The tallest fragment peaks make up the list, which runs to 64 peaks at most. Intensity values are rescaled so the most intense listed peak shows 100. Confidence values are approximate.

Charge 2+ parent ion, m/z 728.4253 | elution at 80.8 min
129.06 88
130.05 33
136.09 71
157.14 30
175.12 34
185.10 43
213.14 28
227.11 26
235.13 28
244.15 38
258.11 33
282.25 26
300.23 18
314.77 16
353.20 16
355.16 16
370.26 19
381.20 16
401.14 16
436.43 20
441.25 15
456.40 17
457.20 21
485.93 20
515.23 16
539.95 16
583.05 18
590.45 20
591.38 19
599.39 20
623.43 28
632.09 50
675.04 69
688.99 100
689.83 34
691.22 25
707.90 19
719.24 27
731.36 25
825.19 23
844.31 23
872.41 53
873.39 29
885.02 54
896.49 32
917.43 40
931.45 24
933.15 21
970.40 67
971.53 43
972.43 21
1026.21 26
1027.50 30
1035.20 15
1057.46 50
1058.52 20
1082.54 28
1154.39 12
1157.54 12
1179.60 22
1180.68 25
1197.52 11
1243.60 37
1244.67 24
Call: VLSVSPLLEETLR
Certainty: 99%
Mods: none
Chemical formula: C65H114N16O21
Precursor error: +1.1 ppm
Intensity explained: 25%
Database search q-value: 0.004
Measured neutral mass: 1454.836 Da
Residues the ladder does not order: V1-L2, P6-L12
Labelled peaks: y1-H2O (157.14), y1 (175.12), a2 (185.10), b2 (213.14), b3-H2O (282.25), b3 (300.23), b4-H2O (381.20), y8(2+) or b5 (485.93), prec-H2O(2+) (719.24), y8 (970.40), y8 13C (971.53), y9 (1057.46), y9 13C (1058.52), y11 (1243.60), y11 13C (1244.67)

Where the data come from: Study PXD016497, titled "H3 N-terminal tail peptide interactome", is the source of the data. Source species: Xenopus laevis. Experimental condition: material: egg extract; extract: biotinylated H3.3 N-terminal tail peptide pull-down, streptavidin beads. The enzyme used for digestion was trypsin. Precursors were fragmented using HCD; instrument: Orbitrap Fusion. Fragments were measured at unit resolution, so match them within 0.5 m/z.